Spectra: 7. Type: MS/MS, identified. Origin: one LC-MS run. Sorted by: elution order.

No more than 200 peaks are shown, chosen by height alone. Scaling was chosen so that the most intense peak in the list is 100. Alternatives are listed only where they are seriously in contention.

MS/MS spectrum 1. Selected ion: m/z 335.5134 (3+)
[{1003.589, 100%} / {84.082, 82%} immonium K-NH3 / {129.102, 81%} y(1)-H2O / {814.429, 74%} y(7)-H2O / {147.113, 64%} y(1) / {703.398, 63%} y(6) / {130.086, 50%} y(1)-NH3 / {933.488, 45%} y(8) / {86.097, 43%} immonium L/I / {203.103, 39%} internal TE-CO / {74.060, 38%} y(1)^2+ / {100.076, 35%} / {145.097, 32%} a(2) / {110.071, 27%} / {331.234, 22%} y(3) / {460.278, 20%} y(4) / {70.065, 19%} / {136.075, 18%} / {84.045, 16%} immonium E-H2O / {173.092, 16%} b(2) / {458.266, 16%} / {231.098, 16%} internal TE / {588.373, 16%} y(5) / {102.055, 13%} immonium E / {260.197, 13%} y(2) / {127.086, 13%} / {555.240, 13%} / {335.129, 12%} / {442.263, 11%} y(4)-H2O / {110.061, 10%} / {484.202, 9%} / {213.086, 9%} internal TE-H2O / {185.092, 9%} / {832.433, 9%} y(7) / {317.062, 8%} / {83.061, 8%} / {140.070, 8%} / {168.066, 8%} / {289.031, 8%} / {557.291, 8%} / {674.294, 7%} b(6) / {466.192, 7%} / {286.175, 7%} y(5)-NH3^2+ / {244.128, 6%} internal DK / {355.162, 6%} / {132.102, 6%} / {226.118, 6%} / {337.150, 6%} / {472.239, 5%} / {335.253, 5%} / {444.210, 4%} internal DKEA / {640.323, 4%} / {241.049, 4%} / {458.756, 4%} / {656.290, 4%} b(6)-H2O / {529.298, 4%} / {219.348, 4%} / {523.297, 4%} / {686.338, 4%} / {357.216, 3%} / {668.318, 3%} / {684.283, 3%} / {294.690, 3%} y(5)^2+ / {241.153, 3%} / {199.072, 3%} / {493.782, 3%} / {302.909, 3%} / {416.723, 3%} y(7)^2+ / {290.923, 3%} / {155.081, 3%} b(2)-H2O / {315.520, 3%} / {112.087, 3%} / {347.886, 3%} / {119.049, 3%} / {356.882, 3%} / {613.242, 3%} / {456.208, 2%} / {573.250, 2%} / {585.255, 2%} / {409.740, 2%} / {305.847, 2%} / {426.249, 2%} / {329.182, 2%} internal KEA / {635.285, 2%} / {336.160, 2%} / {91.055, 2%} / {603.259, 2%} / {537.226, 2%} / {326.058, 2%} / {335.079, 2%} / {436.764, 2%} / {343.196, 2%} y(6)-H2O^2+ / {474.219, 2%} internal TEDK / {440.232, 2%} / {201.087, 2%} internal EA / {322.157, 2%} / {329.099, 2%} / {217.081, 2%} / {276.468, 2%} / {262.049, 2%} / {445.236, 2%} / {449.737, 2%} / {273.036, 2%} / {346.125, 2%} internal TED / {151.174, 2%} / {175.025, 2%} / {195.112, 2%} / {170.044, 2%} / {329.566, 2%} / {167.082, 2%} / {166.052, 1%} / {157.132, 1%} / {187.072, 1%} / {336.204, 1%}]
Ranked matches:
  ATEDKEALK: 0.99
Modified residues: none | Calculated monoisotopic mass: 1003.5186 Da | Cleavages seen: 8 of 8 | Measured neutral mass: 1003.518 Da

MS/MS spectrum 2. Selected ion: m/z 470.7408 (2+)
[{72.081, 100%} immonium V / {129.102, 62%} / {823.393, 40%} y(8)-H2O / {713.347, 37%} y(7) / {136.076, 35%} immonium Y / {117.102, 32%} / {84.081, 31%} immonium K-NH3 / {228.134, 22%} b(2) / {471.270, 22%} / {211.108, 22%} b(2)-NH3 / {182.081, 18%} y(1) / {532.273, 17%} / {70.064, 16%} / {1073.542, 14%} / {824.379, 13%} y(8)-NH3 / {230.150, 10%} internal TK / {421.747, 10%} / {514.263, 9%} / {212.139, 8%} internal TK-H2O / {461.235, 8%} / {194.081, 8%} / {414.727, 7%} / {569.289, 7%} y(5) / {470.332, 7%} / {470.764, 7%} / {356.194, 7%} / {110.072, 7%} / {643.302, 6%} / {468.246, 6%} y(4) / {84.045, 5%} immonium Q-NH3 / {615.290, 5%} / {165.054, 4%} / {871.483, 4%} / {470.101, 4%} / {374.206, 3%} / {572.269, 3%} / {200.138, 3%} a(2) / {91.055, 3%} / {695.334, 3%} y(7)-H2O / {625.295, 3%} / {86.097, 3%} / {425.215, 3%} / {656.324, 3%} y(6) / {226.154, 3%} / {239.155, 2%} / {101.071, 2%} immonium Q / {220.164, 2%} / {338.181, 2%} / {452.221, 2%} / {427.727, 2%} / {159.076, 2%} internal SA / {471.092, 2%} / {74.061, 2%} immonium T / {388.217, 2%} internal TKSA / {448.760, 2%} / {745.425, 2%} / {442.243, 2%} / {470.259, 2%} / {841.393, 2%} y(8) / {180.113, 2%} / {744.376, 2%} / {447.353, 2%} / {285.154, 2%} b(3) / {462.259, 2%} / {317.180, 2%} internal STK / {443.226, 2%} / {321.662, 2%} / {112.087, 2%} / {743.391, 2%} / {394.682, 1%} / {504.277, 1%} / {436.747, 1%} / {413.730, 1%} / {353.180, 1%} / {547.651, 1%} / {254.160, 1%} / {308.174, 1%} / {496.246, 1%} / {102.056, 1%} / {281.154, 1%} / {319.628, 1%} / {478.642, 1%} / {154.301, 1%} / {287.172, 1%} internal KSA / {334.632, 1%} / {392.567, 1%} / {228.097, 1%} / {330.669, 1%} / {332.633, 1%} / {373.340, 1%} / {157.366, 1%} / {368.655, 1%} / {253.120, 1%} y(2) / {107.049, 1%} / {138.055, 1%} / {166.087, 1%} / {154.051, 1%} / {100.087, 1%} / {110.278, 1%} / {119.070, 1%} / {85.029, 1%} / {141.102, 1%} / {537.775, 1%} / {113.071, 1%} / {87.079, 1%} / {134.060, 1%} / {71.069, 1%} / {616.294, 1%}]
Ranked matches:
  VQGSTKSAY: 0.99
Modified residues: none | Calculated monoisotopic mass: 939.4662 Da | Cleavages seen: 7 of 8 | Measured neutral mass: 939.467 Da

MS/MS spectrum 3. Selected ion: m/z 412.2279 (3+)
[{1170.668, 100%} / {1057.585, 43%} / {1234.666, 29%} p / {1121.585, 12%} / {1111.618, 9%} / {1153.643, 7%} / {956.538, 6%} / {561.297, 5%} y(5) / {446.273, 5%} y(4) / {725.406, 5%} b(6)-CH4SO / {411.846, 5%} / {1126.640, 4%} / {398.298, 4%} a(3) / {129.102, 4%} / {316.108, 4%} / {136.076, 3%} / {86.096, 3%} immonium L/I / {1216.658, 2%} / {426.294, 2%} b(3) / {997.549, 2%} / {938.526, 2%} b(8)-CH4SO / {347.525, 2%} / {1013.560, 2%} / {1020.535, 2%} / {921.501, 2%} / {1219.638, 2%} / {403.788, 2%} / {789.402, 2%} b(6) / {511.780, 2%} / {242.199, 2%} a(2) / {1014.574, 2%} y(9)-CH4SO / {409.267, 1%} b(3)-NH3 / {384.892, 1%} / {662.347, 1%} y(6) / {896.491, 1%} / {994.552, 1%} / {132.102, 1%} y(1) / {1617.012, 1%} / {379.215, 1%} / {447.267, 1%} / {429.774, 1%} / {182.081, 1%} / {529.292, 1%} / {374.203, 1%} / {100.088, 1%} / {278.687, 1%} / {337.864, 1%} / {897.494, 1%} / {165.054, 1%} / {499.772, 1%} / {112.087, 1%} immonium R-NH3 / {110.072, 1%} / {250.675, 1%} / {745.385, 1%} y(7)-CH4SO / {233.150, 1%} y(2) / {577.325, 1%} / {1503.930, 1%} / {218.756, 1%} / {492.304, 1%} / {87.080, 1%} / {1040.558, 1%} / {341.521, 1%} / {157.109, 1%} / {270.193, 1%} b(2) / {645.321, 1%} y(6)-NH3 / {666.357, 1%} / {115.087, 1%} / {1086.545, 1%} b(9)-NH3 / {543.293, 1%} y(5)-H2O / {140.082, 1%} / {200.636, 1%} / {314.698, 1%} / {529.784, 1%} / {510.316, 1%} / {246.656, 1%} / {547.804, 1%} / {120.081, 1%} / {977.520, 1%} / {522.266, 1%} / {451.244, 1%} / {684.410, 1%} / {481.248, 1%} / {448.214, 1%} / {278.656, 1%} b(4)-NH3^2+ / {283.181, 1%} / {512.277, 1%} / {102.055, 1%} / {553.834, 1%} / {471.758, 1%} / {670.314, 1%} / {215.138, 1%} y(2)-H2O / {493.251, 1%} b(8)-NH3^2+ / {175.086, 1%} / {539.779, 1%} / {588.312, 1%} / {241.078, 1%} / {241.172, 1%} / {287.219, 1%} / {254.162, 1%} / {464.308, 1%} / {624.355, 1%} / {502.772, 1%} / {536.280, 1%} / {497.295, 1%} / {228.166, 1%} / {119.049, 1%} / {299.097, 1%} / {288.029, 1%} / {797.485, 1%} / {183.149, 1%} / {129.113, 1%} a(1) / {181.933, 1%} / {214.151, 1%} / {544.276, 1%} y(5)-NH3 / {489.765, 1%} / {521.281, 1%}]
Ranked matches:
  RIRM(+15.99)TDGRTL: 0.90
Modified residues: oxidation on M4 | Calculated monoisotopic mass: 1233.6612 Da | Cleavages seen: 7 of 9 | Measured neutral mass: 1233.662 Da

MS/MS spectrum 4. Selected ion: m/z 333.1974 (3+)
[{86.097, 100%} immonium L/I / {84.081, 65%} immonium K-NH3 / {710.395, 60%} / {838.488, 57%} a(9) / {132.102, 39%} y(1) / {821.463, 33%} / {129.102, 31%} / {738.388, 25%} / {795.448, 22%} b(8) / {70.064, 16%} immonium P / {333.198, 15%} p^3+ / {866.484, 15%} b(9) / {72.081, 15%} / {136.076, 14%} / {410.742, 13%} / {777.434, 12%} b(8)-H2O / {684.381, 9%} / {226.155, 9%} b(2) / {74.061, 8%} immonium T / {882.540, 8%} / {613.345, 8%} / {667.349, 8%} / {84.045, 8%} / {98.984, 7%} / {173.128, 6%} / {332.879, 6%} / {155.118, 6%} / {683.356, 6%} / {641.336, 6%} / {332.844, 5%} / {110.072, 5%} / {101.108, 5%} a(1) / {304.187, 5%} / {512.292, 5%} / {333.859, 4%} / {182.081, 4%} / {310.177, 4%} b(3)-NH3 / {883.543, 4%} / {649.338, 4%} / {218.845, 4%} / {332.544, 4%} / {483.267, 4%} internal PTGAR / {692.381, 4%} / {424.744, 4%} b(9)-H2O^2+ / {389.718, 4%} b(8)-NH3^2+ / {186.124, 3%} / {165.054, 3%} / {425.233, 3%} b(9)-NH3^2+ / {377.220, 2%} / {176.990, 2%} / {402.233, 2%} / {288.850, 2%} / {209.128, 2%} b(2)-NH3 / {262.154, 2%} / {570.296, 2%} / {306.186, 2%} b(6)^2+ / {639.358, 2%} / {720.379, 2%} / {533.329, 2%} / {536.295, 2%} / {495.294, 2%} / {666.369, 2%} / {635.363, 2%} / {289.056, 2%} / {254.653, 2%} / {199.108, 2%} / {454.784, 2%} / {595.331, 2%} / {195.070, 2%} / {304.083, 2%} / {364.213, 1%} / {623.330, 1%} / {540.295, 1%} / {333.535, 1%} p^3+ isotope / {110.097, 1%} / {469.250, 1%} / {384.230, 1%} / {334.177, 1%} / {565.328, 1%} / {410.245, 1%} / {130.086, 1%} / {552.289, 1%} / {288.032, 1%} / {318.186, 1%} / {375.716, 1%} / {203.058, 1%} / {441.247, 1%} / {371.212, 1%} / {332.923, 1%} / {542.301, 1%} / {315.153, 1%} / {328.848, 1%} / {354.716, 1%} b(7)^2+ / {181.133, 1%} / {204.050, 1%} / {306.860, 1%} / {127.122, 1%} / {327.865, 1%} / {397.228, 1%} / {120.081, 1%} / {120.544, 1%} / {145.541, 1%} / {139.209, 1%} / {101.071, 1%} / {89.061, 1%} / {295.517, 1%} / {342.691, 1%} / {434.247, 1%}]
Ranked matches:
  KPTGARPSAL: 0.95
Modified residues: none | Calculated monoisotopic mass: 996.5716 Da | Cleavages seen: 5 of 9 | Measured neutral mass: 996.570 Da

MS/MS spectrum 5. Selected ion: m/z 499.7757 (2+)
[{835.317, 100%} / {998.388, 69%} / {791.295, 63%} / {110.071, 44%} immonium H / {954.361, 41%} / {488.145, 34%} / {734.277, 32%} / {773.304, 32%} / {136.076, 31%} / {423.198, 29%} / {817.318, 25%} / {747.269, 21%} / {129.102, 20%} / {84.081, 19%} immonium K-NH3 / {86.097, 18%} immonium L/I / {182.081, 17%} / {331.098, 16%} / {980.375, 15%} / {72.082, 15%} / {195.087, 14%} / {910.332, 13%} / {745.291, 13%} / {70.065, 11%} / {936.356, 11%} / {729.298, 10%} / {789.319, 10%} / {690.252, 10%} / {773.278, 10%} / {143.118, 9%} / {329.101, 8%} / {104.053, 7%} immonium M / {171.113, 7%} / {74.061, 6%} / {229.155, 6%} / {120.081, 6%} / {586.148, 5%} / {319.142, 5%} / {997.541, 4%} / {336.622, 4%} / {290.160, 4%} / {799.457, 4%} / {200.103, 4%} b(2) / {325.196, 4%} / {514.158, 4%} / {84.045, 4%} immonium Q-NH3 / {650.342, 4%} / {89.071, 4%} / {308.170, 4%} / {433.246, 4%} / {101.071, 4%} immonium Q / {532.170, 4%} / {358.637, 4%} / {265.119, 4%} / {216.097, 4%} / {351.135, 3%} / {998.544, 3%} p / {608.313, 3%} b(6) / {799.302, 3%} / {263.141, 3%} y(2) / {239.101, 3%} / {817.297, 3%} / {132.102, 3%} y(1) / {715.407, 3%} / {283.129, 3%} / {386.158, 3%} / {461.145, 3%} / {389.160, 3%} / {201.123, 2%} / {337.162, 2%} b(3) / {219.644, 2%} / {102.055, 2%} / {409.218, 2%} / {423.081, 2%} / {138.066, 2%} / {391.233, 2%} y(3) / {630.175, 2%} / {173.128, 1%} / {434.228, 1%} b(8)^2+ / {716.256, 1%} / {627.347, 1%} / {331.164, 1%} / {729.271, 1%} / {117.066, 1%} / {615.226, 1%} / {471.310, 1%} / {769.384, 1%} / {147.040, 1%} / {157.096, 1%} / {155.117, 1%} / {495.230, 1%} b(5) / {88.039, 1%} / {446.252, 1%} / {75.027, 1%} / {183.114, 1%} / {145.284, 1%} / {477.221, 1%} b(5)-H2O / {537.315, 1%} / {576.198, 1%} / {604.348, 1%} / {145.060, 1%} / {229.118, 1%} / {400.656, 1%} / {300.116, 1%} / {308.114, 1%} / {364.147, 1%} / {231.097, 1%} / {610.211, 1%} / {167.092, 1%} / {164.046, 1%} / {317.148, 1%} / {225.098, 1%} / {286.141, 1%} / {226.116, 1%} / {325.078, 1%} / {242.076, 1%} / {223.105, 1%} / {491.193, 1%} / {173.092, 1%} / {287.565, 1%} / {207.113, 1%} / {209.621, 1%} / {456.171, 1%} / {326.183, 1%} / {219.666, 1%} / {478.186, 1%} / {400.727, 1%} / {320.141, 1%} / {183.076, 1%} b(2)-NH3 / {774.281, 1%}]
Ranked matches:
  AQHSAIKML: 0.90
Modified residues: none | Calculated monoisotopic mass: 997.5379 Da | Cleavages seen: 6 of 8 | Measured neutral mass: 997.537 Da

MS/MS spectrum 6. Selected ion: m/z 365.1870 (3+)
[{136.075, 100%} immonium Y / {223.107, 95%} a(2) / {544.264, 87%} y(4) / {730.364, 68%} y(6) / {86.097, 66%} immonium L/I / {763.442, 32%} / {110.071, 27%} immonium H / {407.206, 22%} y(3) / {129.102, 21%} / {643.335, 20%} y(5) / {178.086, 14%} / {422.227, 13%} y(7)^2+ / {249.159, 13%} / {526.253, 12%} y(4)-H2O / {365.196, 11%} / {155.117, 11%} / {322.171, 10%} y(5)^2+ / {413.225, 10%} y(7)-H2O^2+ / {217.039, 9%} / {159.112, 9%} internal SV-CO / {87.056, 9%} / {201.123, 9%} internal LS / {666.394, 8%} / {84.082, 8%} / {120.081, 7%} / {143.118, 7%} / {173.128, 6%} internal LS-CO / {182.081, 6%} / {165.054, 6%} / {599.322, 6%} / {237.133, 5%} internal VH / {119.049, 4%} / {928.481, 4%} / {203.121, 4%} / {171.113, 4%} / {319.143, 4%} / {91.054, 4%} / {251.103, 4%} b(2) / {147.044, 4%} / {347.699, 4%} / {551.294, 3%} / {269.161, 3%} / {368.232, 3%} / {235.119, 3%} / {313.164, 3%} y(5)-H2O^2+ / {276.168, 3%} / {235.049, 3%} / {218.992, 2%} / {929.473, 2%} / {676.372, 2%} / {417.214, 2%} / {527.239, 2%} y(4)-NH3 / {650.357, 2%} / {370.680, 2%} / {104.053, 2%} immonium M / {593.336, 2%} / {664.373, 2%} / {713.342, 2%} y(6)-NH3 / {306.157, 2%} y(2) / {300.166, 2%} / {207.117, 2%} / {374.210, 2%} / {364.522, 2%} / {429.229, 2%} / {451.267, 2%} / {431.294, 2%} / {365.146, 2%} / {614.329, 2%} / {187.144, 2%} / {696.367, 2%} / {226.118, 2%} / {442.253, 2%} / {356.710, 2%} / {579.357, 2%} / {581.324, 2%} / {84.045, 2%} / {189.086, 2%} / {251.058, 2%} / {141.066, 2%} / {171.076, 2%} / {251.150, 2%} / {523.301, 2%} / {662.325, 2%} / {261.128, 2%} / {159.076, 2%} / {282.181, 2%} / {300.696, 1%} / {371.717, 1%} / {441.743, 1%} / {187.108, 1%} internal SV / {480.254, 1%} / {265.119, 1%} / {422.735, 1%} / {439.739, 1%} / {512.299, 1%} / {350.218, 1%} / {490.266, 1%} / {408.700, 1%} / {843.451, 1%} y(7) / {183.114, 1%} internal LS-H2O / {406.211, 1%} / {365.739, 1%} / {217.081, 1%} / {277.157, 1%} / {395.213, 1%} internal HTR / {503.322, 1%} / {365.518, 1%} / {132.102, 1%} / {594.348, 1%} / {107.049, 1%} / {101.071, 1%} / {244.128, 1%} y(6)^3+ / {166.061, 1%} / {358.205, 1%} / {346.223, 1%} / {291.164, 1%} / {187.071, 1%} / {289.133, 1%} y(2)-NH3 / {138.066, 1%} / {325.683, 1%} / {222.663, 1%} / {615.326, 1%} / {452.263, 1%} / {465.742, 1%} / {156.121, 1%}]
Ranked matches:
  SYLSVHTRM: 0.99
Modified residues: none | Calculated monoisotopic mass: 1092.5386 Da | Cleavages seen: 6 of 8 | Measured neutral mass: 1092.539 Da

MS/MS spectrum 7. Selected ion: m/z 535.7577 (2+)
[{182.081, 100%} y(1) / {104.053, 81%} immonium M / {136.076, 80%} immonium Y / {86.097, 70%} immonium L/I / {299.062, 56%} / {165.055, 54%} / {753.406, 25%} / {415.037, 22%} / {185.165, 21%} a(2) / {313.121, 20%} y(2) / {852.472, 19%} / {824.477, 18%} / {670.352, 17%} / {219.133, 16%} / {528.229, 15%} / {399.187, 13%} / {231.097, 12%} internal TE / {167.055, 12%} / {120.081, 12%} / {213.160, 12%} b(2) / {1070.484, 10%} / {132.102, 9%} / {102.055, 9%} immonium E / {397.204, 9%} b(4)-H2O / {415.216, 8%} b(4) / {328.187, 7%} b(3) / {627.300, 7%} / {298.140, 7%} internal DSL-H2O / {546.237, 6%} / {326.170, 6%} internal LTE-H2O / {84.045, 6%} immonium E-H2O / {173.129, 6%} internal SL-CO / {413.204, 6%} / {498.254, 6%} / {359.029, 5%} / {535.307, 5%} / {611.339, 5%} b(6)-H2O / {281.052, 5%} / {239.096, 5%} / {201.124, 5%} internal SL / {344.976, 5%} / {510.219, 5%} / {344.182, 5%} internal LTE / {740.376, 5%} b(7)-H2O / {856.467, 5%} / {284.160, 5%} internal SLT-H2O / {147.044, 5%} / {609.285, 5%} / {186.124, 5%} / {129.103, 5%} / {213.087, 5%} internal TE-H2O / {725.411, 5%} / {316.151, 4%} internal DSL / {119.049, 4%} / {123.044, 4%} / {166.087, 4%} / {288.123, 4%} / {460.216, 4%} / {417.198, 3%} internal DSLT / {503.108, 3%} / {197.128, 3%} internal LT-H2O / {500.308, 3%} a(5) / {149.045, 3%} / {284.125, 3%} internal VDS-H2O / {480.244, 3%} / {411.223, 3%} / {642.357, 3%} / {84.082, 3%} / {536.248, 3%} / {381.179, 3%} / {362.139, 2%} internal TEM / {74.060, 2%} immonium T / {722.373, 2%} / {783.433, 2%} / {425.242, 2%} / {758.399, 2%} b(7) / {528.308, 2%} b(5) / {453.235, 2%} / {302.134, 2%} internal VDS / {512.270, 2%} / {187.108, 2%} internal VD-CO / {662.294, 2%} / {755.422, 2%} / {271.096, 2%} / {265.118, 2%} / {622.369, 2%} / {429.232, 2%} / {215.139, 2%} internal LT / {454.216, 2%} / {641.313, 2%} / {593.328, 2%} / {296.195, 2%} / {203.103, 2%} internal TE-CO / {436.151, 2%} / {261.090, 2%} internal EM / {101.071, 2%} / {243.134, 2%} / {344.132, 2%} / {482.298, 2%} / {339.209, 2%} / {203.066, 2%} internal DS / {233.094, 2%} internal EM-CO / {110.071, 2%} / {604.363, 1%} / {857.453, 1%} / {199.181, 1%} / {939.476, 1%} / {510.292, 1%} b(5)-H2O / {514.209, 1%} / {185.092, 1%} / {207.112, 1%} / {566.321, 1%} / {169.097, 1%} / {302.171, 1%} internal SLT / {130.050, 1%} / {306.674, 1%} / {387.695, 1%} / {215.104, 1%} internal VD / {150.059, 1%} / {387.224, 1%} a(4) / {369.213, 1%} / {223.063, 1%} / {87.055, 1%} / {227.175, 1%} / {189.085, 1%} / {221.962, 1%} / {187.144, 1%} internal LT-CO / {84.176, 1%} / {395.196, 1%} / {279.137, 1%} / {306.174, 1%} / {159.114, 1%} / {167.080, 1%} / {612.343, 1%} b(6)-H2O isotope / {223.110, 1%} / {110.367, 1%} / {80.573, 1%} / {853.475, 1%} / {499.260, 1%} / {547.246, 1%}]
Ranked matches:
  IVDSLTEMY: 0.99
Modified residues: none | Calculated monoisotopic mass: 1069.5002 Da | Cleavages seen: 6 of 8 | Measured neutral mass: 1069.501 Da

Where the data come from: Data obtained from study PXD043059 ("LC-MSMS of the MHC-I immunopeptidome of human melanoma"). Sample origin: Homo sapiens. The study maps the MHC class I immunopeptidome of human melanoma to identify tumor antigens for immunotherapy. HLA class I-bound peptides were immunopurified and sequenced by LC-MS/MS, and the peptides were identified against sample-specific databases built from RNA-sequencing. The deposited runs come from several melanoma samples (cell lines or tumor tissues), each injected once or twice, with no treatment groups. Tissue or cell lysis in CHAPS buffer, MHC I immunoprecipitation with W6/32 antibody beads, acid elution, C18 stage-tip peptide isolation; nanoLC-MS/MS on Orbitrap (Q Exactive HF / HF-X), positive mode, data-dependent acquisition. The sample: extract: MHC class I immunoprecipitated peptides. No digest: the peptides were measured without adding a protease.